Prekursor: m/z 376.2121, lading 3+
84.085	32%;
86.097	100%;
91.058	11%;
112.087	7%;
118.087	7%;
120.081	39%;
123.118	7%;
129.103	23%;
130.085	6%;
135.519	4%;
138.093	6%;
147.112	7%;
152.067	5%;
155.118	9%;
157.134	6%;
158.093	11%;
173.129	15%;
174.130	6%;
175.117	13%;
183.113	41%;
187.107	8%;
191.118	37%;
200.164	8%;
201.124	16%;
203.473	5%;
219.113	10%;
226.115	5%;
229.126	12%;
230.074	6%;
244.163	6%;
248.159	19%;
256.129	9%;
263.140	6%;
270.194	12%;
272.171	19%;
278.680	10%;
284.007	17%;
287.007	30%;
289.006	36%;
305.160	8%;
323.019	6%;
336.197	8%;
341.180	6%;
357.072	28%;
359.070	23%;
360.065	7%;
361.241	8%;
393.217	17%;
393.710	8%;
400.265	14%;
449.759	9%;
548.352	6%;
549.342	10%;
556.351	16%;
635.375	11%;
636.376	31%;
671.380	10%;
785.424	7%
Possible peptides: {"EVLNDGVKPR": "99%"}
Modified residues: none; Theoretical neutral mass: 1125.6142 Da; Precursor mass error: +0.2 ppm; Bonds covered: 7 of 9; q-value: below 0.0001; Protein match: Aspartate-semialdehyde dehydrogenase (asd, A0A0H2UPS5)
Interpreted peaks: 86.10 Imm-L/I; 112.09 Imm-R-NH3; 158.09 y1-NH3; 175.12 y1; 201.12 a2; 272.17 y2; 278.68 y5++; 336.20 y6++; 393.22 y7++; 400.27 y3; 449.76 y8++; 556.35 y5; 671.38 y6; 785.42 y7

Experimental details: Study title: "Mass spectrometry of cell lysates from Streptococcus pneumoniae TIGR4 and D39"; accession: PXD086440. Species in the dataset: Streptococcus pneumoniae TIGR4 and Streptococcus pneumoniae D39. The proteins underwent trypsin digestion. The measurements were made on Q Exactive HF.